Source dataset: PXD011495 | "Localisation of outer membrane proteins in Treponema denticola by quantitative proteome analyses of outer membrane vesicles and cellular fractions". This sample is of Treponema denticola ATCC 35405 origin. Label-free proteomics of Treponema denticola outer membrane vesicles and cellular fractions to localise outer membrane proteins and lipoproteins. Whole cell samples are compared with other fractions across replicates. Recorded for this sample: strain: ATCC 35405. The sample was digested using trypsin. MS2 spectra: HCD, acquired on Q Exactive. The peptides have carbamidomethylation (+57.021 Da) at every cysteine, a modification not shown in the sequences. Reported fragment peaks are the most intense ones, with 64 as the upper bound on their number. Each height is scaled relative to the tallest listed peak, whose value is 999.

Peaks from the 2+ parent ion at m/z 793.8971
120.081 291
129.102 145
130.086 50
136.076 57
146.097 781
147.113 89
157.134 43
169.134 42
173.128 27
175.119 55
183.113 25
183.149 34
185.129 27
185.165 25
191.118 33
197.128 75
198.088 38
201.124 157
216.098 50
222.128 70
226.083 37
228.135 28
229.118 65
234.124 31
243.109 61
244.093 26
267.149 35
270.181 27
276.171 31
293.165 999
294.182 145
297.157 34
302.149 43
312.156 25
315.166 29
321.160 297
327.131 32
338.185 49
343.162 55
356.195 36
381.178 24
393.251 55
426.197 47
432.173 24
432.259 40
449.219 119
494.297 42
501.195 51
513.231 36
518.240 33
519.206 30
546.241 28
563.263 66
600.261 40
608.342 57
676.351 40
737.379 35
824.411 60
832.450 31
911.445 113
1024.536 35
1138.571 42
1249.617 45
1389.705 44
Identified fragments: [(293.165, "a2"), (146.097, "a1"), (321.160, "b2"), (120.081, "imm(F)"), (201.124, "int(LS)"), (294.182, "y2"), (129.102, "y1-H2O"), (449.219, "b3"), (911.445, "y8"), (147.113, "y1"), (563.263, "b4"), (243.109, "int(QN)"), (824.411, "y7"), (608.342, "y5"), (393.251, "y3"), (130.086, "y1-NH3"), (216.098, "int(NT)"), (1249.617, "y11-NH3"), (494.297, "y4"), (1138.571, "y10"), (676.351, "b5"), (198.088, "int(NT-H2O)"), (226.083, "int(EN-H2O)"), (356.195, "int(QNL)"), (1024.536, "y9"), (737.379, "y6"), (297.157, "int(NLS-H2O)"), (276.171, "y2-H2O"), (315.166, "int(NLS)"), (228.135, "int(NL)"), (546.241, "b4-NH3"), (173.128, "int(LS-CO)"), (244.093, "int(EN)"), (183.113, "int(LS-H2O)"), (432.173, "int(SENT)")]
Hits: {"[+26.0157]-FFQNLSSENTVFK": 0.85, "anything else": 0.15}
Calculated mass: 1585.7777 Da
Error: +1.3 ppm
Cleavages seen: 11 of 12
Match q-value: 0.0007
Taxon: Treponema denticola
Order taken from the database: F1-F2